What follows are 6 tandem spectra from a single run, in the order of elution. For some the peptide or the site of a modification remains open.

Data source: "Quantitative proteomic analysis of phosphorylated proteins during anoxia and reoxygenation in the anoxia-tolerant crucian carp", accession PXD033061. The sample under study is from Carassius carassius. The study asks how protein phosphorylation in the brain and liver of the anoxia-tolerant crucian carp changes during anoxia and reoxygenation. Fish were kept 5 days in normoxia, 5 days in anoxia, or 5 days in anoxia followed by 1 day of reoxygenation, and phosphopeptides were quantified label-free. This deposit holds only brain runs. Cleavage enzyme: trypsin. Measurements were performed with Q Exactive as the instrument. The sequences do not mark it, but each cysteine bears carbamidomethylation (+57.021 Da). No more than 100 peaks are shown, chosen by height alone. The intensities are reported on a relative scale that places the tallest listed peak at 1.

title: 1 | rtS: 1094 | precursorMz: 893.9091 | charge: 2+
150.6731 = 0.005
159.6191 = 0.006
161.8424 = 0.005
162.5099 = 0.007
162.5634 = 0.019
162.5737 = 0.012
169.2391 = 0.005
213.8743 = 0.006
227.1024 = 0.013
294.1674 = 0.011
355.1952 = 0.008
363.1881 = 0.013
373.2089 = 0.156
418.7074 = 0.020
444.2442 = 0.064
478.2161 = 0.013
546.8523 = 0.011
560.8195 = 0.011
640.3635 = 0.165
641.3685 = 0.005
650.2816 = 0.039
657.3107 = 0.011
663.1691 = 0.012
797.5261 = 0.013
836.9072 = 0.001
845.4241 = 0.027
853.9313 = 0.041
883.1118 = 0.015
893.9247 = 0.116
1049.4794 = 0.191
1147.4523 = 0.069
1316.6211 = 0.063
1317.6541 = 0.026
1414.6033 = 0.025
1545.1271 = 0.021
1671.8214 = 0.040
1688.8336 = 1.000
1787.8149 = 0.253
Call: RHS(ph)DAGVQTDPVAPEK
Chance of being right: 85%
Modifications: phosphorylation on S3 | Intensity explained: 31% | Precursor neutral mass: 1785.804 Da
Assigned peaks:
294.17	b2
355.20	y3-H2O
363.19	b3-H3PO4
373.21	y3
444.24	y4
478.22	b4-H3PO4
640.36	y6
641.37	y6 13C
1049.48	b10-H3PO4
1147.45	b10
1316.62	b13-H3PO4
1414.60	b13

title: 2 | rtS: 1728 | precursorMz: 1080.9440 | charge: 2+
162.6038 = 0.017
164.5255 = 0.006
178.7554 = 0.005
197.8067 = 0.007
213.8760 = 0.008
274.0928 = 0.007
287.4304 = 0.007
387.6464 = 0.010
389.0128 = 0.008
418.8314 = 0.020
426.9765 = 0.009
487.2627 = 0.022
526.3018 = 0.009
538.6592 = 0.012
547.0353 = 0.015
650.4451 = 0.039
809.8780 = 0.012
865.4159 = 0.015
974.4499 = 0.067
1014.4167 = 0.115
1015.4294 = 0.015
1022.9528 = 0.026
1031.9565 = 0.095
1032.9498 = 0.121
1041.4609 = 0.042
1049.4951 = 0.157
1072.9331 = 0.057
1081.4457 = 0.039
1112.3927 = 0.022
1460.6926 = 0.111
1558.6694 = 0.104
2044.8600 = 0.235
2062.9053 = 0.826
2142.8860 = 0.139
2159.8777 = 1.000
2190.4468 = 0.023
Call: DSGVEDGRES(ph)PSYNTPSQR
Chance of being right: 90%
Modifications: phosphorylation on S10 | Intensity explained: 21% | Precursor neutral mass: 2159.873 Da
Assigned peaks:
487.26	y4
865.42	y7
974.45	y18-H3PO4++
1014.42	b10-H3PO4
1031.96	precursor-H3PO4++
1049.50	y9
1112.39	b10
1460.69	y13-H3PO4
1558.67	y13

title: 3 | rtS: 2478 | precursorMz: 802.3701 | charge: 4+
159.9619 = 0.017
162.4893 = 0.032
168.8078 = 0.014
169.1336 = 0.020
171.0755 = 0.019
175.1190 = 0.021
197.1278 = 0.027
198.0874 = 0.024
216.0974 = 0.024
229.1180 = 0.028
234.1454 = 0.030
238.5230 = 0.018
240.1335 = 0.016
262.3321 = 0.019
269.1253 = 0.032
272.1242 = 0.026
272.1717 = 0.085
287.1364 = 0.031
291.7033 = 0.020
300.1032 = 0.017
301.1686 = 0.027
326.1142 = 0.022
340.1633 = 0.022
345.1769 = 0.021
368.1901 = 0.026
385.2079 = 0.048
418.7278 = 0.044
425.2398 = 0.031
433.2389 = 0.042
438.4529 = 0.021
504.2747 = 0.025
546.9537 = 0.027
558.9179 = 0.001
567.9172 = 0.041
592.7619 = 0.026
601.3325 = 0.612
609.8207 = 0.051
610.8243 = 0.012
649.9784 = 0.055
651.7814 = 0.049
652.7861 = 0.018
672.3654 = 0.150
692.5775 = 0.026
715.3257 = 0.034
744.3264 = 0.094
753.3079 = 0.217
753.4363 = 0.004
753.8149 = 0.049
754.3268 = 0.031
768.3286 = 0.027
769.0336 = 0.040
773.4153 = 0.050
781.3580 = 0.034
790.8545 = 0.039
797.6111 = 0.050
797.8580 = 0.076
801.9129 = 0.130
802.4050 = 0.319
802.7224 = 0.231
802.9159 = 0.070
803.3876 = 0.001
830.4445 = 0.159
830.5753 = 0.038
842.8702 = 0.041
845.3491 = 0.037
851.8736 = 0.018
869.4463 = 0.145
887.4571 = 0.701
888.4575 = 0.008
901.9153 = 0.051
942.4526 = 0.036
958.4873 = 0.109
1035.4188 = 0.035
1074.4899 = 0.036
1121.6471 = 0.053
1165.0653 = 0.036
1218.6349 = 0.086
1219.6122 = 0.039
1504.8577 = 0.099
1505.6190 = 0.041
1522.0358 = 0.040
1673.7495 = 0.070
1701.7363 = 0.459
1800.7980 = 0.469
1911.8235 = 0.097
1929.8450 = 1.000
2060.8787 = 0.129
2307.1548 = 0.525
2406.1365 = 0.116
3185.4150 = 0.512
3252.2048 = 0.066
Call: DSKQEEKEDQCQPVVEMTSAGGTAPAAQSK
Chance of being right: 90%
Modifications: only the fixed ones | Intensity explained: 58% | Precursor neutral mass: 3205.451 Da
Assigned peaks:
169.13	int. PV-CO
197.13	int. PV
198.09	int. QS-H2O
216.10	int. QS
229.12	int. VE
234.15	y2
240.13	int. APA
269.13	int. AQS-H2O
287.14	int. AQS
301.17	y6++
345.18	y3-NH3
368.19	int. PAAQ
425.24	int. PVVE
433.24	y4
504.27	y5
567.92	b14+++
601.33	y6
672.37	y7
753.31	b12++
753.81	b12++ 13C
773.42	y8
797.86	precursor-H2O++++
830.44	y9
842.87	b14-NH3++
869.45	y10-H2O
887.46	y10
888.46	y10 13C
958.49	y11
1505.62	b12
1673.75	a14
1701.74	b14
1800.80	b15
1911.82	b16-H2O
1929.85	b16
2060.88	b17

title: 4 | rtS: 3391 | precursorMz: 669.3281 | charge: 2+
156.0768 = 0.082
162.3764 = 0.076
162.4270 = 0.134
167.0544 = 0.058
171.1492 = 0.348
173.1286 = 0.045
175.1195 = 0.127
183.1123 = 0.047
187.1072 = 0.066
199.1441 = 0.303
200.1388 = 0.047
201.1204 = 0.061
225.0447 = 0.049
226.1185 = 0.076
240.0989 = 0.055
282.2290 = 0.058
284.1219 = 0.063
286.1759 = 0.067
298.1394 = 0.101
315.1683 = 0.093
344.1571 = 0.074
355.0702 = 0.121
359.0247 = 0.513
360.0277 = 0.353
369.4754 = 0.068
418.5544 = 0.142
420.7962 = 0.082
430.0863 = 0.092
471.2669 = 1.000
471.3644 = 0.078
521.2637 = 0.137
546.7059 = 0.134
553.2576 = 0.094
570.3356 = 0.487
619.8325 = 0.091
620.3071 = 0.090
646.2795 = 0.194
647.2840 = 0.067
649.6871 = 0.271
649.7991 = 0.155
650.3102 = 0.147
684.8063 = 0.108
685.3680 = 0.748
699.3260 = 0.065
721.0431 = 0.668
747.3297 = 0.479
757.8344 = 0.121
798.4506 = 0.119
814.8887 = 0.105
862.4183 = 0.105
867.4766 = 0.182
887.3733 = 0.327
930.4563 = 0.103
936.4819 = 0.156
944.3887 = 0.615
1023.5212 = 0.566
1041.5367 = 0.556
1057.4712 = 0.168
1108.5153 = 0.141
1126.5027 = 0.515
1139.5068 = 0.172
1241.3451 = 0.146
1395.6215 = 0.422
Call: VVSSS(ph)IDVPQAR
Chance of being right: 80%
Runners-up: VVSS(ph)SIDVPQAR 20%
Too few site-determining ions to place the modification firmly.
Precursor neutral mass: 1336.642 Da
Assigned peaks, assuming the first:
171.15	a2
175.12	y1
199.14	b2
286.18	b3
471.27	y4
521.26	y10-H3PO4++
570.34	y5
685.37	y6
798.45	y7
867.48	y8-H3PO4
1041.54	y10-H3PO4
1139.51	y10

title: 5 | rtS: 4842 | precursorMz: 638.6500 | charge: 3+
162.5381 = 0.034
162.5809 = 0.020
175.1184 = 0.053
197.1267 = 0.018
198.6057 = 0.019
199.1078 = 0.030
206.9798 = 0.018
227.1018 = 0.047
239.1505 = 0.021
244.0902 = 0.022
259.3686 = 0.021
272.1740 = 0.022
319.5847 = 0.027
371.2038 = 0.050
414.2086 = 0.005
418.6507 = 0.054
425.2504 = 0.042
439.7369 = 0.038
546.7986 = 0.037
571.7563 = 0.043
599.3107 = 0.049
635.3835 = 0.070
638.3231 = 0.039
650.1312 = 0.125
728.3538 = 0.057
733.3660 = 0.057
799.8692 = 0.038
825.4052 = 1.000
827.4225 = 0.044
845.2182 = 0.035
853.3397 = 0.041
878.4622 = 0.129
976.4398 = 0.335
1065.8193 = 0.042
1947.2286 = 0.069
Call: KNLS(ph)PLQDLPELDHSK
Chance of being right: 90%
Modifications: phosphorylation on S4 | Intensity explained: 70% | Precursor neutral mass: 1912.928 Da
Assigned peaks:
199.11	int. PE-CO
227.10	int. PE
244.09	int. QD
371.20	y3
425.25	b4-H3PO4
439.74	b8-H3PO4++
599.31	y5
635.38	b6-H3PO4
728.35	y6
733.37	b6
825.41	y7
878.46	b8-H3PO4
976.44	b8

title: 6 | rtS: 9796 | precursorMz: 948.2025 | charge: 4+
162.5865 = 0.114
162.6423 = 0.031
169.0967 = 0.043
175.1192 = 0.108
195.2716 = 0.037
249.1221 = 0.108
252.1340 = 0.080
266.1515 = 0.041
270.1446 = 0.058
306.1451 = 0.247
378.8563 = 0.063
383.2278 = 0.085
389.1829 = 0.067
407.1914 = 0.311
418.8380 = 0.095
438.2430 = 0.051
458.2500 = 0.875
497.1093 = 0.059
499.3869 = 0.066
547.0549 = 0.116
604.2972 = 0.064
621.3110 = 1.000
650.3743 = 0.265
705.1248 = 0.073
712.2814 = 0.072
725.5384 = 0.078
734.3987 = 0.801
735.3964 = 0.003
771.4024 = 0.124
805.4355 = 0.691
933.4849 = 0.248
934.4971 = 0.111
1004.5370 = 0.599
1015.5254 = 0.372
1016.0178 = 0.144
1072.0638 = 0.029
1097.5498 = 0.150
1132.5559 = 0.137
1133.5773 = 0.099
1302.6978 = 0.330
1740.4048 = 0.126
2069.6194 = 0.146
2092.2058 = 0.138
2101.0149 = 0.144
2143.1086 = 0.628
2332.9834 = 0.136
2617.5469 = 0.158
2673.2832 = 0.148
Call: SAFTPATLSGSS(ph)PS(ph)PVLGQGEKVEGLQAQALYPWR
Chance of being right: 35%
Runners-up: SAFTPAT(ph)LSGSSPS(ph)PVLGQGEKVEGLQAQALYPWR 10%; SAFTPAT(ph)LSGSS(ph)PSPVLGQGEKVEGLQAQALYPWR 10%; SAFTPATLSGS(ph)SPS(ph)PVLGQGEKVEGLQAQALYPWR 10%
Too few site-determining ions to place the modification firmly.
Precursor neutral mass: 3788.781 Da
Assigned peaks, assuming the first:
169.10	int. PA
175.12	y1
249.12	int. FT
252.13	int. TPA-H2O
270.14	int. TPA
306.15	b3
383.23	int. PATL
389.18	b4-H2O
407.19	b4
458.25	y3
604.30	y4-NH3
621.31	y4
734.40	y5
735.40	y5 13C
771.40	b8-H2O
805.44	y6
1004.54	y8
1015.53	y18++
1072.06	y19++
1302.70	y11
2143.11	y19